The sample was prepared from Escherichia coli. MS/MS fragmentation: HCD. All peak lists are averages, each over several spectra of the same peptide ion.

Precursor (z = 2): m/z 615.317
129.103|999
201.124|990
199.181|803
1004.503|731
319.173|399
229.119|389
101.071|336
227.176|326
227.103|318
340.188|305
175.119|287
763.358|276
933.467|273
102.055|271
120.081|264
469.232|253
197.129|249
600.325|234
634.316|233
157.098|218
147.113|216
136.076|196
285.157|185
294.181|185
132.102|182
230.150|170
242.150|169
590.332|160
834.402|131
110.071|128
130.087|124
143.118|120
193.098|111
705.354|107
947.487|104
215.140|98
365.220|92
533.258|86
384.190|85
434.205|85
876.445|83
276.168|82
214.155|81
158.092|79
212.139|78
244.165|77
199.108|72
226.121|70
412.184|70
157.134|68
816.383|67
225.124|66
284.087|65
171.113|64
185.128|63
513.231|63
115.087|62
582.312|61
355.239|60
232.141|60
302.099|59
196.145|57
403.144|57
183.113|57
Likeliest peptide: VEGDTKPELEL (probable)
Elemental formula: C53H88N12O21
Calculated mass: 1228.6187 Da
Cleavages seen: 3 of 10
Protein's organism: Escherichia coli
Peaks accounted for:
129.103|999 (?)
201.124|990 (a2)
199.181|803 (?)
1004.503|731 (?)
319.173|399 (?)
229.119|389 (b2)
101.071|336 (?)
227.176|326 (?)
227.103|318 (?)
340.188|305 (?)
175.119|287 (?)
763.358|276 (?)
933.467|273 (?)
102.055|271 (imm(E))
120.081|264 (?)
469.232|253 (?)
197.129|249 (?)
600.325|234 (y5)
634.316|233 (?)
157.098|218 (?)
147.113|216 (?)
136.076|196 (?)
285.157|185 (?)
294.181|185 (?)
132.102|182 (y1)
230.150|170 (?)
242.150|169 (?)
590.332|160 (?)
834.402|131 (?)
110.071|128 (?)
130.087|124 (?)
143.118|120 (?)
193.098|111 (?)
705.354|107 (?)
947.487|104 (?)
215.140|98 (?)
365.220|92 (?)
533.258|86 (?)
384.190|85 (?)
434.205|85 (?)
876.445|83 (?)
276.168|82 (?)
214.155|81 (?)
158.092|79 (?)
212.139|78 (?)
244.165|77 (?)
199.108|72 (?)
226.121|70 (?)
412.184|70 (?)
157.134|68 (?)
816.383|67 (?)
225.124|66 (?)
284.087|65 (?)
171.113|64 (?)
185.128|63 (?)
513.231|63 (?)
115.087|62 (?)
582.312|61 (y5-H2O)
355.239|60 (?)
232.141|60 (?)
302.099|59 (?)
196.145|57 (?)
403.144|57 (?)
183.113|57 (?)